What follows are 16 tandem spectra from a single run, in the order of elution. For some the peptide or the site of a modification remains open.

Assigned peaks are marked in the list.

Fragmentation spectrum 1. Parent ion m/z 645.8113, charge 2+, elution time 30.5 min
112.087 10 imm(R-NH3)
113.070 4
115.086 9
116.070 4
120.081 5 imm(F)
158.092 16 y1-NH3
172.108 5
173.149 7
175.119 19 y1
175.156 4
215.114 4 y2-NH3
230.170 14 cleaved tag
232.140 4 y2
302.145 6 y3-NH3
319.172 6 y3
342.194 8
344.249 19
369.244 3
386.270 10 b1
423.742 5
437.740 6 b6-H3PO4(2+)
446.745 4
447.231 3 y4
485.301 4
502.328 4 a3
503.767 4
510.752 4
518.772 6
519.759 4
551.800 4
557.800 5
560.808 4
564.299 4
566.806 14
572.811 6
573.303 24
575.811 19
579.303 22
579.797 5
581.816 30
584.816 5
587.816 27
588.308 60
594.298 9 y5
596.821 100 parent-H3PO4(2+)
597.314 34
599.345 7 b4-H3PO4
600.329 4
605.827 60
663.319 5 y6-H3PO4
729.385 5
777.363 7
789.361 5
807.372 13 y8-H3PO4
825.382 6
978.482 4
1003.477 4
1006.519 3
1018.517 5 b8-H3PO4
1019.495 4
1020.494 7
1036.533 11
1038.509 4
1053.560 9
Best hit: (tmt)-RGSS(ph)FQSGR
Conf.: probable, 95%
Runners-up: none close
Explained intensity: 34%; Cleavages seen: 6 of 8; Protein match: Exocyst complex component 2 (EXOC2, Q96KP1); Residues the ladder does not order: G2-S4

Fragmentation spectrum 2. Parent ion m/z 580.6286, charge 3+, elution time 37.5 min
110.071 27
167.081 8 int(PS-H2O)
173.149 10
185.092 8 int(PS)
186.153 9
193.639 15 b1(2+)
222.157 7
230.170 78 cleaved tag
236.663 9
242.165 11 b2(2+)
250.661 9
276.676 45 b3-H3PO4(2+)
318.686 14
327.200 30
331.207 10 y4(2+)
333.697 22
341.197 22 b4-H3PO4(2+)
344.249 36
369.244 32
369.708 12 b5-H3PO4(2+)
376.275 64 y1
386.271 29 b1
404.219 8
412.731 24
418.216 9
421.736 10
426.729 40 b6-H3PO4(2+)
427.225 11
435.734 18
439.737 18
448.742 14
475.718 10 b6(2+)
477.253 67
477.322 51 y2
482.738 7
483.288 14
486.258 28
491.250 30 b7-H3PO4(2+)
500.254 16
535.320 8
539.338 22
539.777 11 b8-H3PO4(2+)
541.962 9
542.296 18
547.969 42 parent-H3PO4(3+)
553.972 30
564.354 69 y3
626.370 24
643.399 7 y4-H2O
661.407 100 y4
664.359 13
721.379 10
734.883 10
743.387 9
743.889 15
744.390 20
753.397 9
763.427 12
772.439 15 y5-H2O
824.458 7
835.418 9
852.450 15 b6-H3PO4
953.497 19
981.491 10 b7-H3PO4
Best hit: (tmt)-RPS(ph)EGNEPSTK(tmt)
Conf.: secure, 99%
Runners-up: none close
Explained intensity: 50%; Cleavages seen: 7 of 10; Protein match: Transmembrane protein 237 (TMEM237, Q96Q45); Residues the ladder does not order: S3-N6

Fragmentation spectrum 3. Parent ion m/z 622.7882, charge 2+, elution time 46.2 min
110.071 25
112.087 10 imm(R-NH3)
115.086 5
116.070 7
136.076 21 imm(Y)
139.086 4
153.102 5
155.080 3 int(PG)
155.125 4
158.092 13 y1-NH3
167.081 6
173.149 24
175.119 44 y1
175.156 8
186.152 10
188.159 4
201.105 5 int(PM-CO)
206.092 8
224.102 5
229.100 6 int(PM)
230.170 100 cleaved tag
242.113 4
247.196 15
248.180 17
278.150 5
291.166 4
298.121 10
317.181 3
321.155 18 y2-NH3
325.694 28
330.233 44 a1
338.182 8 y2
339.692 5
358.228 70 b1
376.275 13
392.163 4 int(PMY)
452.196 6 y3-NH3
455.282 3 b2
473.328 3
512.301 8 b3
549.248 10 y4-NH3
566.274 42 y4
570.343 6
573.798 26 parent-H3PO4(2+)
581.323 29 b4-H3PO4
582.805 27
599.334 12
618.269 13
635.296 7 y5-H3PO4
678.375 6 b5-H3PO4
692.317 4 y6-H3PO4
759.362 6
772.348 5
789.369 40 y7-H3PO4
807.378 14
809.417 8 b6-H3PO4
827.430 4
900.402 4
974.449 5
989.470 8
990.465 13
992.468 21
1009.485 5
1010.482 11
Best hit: (tmt)-QPGS(ph)PMYR
Conf.: secure, 99%
Runners-up: none close
Explained intensity: 59%; Cleavages seen: 6 of 7; Protein match: Ubiquitin carboxyl-terminal hydrolase 36 (USP36, Q9P275); Residues the ladder does not order: P5-M6

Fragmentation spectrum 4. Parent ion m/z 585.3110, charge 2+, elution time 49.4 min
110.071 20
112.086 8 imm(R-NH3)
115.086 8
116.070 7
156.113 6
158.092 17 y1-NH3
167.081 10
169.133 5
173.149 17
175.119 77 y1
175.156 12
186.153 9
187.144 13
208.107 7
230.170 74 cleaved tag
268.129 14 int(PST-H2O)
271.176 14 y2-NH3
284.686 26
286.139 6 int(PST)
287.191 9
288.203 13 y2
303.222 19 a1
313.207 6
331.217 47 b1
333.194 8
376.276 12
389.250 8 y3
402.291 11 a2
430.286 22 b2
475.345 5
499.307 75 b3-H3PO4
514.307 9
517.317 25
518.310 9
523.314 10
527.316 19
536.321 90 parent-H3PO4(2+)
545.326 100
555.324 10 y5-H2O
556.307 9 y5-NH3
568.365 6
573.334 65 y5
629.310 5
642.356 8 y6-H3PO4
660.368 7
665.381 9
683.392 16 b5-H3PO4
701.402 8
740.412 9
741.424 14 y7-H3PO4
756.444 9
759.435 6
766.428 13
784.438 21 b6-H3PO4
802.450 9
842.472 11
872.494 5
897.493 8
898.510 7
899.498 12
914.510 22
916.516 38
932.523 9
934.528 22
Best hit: (tmt)-TVS(ph)PSTIR
Conf.: probable, 95%
Runners-up: none close
Explained intensity: 53%; Cleavages seen: 6 of 7; Protein match: Deubiquitinating protein VCPIP1 (VCPIP1, Q96JH7); Residues the ladder does not order: P4-S5

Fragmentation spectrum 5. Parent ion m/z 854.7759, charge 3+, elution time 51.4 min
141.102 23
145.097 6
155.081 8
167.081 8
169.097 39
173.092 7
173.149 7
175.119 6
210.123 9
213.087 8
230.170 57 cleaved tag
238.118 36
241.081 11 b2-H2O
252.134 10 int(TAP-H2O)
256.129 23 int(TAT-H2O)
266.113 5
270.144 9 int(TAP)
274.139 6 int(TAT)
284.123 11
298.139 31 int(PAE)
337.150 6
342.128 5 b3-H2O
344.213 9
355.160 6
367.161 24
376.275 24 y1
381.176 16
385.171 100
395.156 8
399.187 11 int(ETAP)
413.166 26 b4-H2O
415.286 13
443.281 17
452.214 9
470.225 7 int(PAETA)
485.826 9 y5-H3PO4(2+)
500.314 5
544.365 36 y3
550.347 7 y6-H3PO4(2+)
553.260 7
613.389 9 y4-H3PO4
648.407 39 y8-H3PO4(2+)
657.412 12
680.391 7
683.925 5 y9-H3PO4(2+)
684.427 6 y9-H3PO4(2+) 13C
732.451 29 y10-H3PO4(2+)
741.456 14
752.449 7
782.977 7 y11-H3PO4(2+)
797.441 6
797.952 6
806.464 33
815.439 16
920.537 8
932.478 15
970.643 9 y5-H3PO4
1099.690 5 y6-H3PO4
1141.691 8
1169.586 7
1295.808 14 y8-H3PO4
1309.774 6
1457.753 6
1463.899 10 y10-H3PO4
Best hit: (ac)-SETAPAETATPAPVEK(tmt)S(ph)PAK(tmt)
Conf.: probable, 90%
Runners-up: none close
Explained intensity: 43%; Cleavages seen: 2 of 19; Protein match: Histone H1.5 (H1-5, P16401); Residues the ladder does not order: S1-S17, P18-A19

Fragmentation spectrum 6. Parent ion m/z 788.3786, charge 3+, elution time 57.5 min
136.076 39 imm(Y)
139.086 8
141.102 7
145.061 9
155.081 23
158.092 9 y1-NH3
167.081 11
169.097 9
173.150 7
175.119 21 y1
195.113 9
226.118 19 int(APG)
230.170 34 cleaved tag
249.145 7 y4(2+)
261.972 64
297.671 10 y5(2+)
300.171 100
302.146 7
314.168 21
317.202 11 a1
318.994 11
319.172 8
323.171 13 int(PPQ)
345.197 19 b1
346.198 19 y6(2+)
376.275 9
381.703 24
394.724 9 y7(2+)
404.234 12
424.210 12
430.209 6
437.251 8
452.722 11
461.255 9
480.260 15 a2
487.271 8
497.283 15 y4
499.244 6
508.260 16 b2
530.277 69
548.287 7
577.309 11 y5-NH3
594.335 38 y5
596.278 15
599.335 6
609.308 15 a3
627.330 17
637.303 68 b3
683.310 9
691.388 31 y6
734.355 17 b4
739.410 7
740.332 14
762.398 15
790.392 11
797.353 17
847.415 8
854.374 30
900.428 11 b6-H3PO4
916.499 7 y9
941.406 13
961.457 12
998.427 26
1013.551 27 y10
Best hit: (tmt)-DYEPPS(ph)PSPAPGAPPPPPQR
Conf.: favoured, 80%
Runners-up: (tmt)-DYEPPSPS(ph)PAPGAPPPPPQR (outside chance, 15%)
The fragments leave the site open.
Protein match: Afadin (AFDN, P55196)

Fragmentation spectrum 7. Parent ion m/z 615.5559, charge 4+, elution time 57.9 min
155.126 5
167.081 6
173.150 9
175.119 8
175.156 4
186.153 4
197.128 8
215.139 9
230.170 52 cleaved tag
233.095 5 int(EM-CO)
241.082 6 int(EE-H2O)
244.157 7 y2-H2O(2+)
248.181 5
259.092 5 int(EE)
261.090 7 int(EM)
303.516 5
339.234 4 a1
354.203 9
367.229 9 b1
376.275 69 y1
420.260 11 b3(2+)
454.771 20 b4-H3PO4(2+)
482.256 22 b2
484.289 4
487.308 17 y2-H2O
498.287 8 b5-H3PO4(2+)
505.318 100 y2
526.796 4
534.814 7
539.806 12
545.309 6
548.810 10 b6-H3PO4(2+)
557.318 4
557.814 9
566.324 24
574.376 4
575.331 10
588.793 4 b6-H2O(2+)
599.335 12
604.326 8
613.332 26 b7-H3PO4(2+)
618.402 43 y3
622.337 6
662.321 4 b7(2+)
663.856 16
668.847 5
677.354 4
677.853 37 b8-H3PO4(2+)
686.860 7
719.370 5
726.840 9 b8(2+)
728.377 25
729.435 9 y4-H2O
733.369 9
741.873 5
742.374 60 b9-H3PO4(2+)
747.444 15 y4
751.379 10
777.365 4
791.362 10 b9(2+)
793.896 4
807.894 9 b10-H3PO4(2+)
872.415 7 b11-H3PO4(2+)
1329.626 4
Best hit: (tmt)-HDK(tmt)S(ph)STEEEMEIEK(tmt)
Conf.: probable, 90%
Runners-up: (tmt)-HDK(tmt)SS(ph)TEEEMEIEK(tmt) (outside chance, 5%)
The fragments leave the site open.
Explained intensity: 68%; Cleavages seen: 10 of 13; Protein match: Golgin subfamily B member 1 (GOLGB1, Q14789); Residues the ladder does not order: S4-E7

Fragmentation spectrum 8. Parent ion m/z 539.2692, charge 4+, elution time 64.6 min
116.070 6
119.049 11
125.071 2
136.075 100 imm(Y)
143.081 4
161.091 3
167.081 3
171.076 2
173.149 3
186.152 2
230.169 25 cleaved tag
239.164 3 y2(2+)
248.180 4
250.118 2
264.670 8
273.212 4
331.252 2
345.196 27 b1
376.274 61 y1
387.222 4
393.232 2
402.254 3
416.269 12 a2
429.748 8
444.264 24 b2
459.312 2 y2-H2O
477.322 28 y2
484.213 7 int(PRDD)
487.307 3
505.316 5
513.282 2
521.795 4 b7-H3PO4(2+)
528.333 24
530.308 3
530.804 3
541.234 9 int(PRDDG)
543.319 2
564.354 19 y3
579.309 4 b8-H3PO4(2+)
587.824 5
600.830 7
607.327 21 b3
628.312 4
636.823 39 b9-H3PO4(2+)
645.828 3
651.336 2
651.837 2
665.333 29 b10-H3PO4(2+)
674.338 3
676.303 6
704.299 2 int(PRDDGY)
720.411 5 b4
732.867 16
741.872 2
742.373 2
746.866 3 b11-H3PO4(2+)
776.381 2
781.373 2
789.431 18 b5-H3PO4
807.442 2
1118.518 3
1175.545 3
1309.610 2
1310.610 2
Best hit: (tmt)-DVYLS(ph)PRDDGYSTK(tmt)
Conf.: secure, 99%
Runners-up: none close
Explained intensity: 71%; Cleavages seen: 7 of 13; Residues the ladder does not order: S5-Y11

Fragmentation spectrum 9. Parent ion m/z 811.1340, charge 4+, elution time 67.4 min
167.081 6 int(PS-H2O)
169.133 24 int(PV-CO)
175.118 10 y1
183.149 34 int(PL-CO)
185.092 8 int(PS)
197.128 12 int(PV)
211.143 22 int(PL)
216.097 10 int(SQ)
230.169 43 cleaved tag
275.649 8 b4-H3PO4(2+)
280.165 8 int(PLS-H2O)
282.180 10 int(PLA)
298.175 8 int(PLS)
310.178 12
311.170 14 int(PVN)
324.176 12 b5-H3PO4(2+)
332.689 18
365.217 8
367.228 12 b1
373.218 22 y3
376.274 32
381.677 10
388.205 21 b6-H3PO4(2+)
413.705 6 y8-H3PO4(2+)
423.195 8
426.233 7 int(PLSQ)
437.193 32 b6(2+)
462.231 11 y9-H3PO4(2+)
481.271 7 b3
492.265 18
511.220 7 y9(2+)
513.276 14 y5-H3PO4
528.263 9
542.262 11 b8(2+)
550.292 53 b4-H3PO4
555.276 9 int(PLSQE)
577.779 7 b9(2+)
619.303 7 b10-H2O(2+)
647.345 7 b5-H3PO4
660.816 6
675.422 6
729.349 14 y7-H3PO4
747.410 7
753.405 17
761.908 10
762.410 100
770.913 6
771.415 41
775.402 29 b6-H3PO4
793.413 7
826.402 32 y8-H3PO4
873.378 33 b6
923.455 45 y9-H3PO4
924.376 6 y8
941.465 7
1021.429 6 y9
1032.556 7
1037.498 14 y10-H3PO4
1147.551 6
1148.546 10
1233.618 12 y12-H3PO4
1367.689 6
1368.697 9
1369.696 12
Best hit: (tmt)-HGGS(ph)PQPLATTPLSQEPVNPPSEAS(ph)PTR
Conf.: secure, 98%
Runners-up: none close
Explained intensity: 64%; Cleavages seen: 9 of 27; Protein match: Serine/arginine repetitive matrix protein 2 (SRRM2, Q9UQ35); Residues the ladder does not order: S4-Q6, P7-L8, T10-N19, P21-S25, P26-T27

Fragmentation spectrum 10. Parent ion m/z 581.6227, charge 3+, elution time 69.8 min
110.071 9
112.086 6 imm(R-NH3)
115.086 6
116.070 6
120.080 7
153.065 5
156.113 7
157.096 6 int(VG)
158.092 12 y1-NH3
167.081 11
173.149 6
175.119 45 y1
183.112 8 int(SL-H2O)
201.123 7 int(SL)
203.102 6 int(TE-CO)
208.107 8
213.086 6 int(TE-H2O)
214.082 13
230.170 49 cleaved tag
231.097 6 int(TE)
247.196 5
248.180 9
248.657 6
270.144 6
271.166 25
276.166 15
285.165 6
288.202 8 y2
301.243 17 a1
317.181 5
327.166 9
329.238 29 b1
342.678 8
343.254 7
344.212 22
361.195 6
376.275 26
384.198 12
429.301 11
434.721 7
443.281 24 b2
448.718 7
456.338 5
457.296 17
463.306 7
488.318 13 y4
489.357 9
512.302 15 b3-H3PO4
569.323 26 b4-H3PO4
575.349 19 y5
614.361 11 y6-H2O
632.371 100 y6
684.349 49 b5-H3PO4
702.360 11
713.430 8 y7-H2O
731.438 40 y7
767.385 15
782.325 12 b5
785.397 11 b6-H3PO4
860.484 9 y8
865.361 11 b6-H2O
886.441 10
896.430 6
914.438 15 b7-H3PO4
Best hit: (tmt)-VNS(ph)GDTEVGSSLLR
Conf.: secure, 99%
Runners-up: none close
Explained intensity: 62%; Cleavages seen: 10 of 13; Protein match: E3 ubiquitin-protein ligase MYCBP2 (MYCBP2, O75592); Residues the ladder does not order: S3-D5, S11-L12

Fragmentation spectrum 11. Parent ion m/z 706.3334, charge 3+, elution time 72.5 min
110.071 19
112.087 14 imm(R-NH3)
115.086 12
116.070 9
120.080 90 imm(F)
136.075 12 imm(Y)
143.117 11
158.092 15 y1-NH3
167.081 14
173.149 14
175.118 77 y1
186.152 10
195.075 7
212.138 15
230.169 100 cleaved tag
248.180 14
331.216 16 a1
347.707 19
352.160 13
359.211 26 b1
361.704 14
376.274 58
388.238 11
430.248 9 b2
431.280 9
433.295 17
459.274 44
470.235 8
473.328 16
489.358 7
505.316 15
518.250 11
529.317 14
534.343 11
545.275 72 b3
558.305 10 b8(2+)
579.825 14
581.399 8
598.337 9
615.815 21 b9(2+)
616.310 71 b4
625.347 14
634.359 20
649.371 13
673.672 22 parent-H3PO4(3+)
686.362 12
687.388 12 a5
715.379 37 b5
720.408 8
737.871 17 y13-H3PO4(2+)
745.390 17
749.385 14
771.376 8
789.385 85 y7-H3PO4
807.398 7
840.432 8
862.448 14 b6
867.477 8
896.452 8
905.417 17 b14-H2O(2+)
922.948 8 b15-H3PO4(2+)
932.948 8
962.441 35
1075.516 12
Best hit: (tmt)-EADAVFPRDPYGS(ph)LDR
Conf.: secure, 99%
Runners-up: none close
Explained intensity: 55%; Cleavages seen: 9 of 15; Protein match: MARVEL domain-containing protein 2 (MARVELD2, Q8N4S9); Residues the ladder does not order: P7-R8, P10-D15

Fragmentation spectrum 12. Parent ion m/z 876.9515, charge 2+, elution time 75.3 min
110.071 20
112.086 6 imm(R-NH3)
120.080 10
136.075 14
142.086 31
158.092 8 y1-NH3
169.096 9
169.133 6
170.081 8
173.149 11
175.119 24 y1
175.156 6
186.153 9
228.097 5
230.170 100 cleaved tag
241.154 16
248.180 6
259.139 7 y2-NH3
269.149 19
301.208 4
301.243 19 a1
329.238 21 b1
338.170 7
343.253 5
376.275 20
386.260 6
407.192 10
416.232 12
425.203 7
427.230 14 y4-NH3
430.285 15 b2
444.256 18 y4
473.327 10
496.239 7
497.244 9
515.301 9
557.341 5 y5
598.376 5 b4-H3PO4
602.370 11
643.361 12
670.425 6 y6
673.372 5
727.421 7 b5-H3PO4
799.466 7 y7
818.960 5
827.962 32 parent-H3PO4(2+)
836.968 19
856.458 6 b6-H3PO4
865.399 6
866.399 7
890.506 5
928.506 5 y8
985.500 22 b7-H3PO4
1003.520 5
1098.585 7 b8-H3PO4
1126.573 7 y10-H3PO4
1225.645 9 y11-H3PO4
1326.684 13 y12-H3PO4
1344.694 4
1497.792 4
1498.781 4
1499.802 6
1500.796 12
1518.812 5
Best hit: (tmt)-VTVS(ph)EEEILPATR
Conf.: secure, 99%
Runners-up: none close
Explained intensity: 48%; Cleavages seen: 8 of 12; Protein match: Beta/gamma crystallin domain-containing protein 1 (CRYBG1, Q9Y4K1); Residues the ladder does not order: V3-E5, P10-T12

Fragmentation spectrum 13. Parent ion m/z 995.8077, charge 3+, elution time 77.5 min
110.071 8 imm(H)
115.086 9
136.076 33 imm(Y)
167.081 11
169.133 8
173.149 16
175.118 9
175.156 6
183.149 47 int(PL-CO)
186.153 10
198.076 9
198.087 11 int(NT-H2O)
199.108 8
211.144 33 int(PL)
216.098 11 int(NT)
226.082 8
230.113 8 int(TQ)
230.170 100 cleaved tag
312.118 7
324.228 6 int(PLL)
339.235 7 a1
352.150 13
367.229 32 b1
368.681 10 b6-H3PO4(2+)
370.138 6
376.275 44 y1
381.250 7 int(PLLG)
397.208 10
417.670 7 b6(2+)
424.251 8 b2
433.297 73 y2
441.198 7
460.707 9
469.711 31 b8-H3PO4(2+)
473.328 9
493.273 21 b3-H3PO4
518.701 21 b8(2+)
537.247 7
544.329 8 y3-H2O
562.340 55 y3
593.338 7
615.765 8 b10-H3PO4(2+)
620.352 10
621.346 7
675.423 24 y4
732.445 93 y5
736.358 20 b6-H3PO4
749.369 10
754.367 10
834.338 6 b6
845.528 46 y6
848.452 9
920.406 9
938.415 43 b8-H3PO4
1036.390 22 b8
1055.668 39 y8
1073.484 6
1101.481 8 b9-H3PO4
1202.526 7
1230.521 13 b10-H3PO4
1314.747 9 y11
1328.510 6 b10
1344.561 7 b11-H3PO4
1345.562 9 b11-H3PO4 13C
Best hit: (tmt)-HGS(ph)GADSDYENTQSGDPLLGLEGK(tmt)
Conf.: probable, 90%
Runners-up: none close
Explained intensity: 80%; Cleavages seen: 13 of 23; Protein match: ARF GTPase-activating protein GIT1 (GIT1, Q9Y2X7); Residues the ladder does not order: S3-D6, S7-D8, Y9-E10, N11-Q13, S14-D16, P17-L18

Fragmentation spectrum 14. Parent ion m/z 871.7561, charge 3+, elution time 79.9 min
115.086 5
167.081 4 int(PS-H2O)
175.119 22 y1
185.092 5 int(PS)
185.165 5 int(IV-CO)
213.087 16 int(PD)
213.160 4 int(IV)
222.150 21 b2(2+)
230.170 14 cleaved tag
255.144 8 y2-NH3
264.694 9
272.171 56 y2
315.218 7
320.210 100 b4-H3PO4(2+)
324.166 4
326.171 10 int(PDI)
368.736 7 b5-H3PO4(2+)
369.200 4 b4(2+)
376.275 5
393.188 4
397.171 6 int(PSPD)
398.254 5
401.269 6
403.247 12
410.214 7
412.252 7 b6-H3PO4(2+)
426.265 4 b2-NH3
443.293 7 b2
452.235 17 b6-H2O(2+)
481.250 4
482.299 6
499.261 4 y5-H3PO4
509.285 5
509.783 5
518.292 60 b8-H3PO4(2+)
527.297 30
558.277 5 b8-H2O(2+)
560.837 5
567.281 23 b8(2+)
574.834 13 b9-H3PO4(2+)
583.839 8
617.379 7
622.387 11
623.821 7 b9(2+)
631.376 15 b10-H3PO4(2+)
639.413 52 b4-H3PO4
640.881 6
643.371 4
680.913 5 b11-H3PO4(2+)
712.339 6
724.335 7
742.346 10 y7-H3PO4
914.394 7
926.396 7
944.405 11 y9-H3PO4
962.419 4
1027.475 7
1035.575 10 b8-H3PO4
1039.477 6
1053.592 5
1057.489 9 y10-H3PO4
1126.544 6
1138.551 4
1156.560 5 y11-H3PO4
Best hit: (tmt)-GRLT(ph)PSPDIIVLSDNEASS(ph)PR
Conf.: probable, 90%
Runners-up: (tmt)-GRLT(ph)PSPDIIVLSDNEAS(ph)SPR (outside chance, 5%)
The fragments leave the site open.
Explained intensity: 72%; Cleavages seen: 6 of 20; Protein match: Transcriptional repressor p66-beta (GATAD2B, Q8WXI9); Residues the ladder does not order: G1-R2, L3-T4, P5-D8, I10-S19

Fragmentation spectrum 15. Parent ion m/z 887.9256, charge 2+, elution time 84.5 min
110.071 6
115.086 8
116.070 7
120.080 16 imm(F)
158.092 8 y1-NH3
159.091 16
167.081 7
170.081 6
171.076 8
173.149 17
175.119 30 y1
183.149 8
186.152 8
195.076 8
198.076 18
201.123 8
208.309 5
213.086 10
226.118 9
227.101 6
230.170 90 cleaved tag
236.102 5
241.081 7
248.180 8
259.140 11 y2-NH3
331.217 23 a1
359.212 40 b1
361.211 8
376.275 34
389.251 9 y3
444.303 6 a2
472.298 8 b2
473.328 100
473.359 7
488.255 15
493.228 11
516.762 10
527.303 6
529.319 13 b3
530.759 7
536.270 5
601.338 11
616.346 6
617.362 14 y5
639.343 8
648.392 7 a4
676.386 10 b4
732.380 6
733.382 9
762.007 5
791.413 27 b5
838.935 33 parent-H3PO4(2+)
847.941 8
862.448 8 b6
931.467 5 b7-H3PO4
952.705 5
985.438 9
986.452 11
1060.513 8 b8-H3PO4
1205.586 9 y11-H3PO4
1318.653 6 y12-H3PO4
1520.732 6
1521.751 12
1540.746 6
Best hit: (tmt)-ELGFDAS(ph)EVELTR
Conf.: secure, 99%
Runners-up: none close
Explained intensity: 44%; Cleavages seen: 9 of 12; Protein match: CCN family member 1 (CCN1, O00622); Residues the ladder does not order: S7-E8, V9-E10, L11-T12

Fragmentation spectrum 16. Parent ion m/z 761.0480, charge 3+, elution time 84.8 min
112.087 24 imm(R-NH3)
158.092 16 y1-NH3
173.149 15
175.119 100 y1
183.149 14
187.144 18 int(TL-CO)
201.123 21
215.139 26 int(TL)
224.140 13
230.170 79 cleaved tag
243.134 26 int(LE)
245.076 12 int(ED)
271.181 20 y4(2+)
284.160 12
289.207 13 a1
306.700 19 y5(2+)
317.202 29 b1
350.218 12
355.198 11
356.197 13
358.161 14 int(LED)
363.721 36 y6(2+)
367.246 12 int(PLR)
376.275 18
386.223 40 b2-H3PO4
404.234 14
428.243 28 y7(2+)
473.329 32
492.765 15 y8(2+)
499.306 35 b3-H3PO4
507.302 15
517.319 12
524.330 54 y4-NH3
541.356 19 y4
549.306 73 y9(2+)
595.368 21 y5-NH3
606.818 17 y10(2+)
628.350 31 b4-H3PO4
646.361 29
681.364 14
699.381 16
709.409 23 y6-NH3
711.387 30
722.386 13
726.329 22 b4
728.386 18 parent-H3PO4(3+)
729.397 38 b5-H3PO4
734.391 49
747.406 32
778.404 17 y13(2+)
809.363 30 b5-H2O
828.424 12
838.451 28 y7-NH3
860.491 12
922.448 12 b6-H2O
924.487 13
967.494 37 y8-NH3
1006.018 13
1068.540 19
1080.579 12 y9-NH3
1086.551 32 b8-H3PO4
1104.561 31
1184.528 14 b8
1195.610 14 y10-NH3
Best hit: (tmt)-SS(ph)LETLEDIEENAPLRR
Conf.: favoured, 80%
Runners-up: (tmt)-SSLET(ph)LEDIEENAPLRR (outside chance, 10%); (tmt)-S(ph)SLETLEDIEENAPLRR (outside chance, 5%)
The fragments leave the site open.
Protein match: CDK5 and ABL1 enzyme substrate 1 (CABLES1, Q8TDN4)

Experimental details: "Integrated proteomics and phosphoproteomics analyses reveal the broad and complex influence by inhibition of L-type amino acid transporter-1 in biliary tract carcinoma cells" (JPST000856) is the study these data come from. The sample originates from Homo sapiens. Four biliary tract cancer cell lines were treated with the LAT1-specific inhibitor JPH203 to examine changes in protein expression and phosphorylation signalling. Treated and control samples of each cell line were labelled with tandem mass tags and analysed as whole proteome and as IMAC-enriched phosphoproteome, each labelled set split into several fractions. Conditions of this sample: strain: HuCCT1; material: biliary tract cancer cells; extract: IMAC phosphopeptide enrichment. Cleaved with trypsin. These spectra were measured on Q Exactive.